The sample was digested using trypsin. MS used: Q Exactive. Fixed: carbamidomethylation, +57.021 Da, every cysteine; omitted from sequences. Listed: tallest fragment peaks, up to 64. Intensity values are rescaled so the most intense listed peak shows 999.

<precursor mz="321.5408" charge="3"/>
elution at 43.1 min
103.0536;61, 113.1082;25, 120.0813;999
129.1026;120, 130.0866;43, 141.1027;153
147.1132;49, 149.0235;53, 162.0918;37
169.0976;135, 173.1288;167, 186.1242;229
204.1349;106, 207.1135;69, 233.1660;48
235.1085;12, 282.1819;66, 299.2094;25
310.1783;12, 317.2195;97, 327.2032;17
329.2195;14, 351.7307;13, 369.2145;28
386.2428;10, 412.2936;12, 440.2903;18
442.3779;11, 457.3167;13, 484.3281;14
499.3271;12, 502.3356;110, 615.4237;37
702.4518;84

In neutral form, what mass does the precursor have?
Applying (m/z − 1.00728) × 3 yields 961.601 Da.

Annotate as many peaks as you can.
147.1132: y1 +K
502.3356: y4 +KIN
615.4237: y5 +L
702.4518: b6
351.7307: b6^2
129.1026: y1-H2O
130.0866: y1-NH3
484.3281: y4-H2O
233.1660: a2
329.2195: int(SLK)
120.0813: imm(F)

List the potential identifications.
#1 FLSLKINK (99%)

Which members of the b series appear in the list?
b6.

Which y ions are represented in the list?
y1, y4 and y5.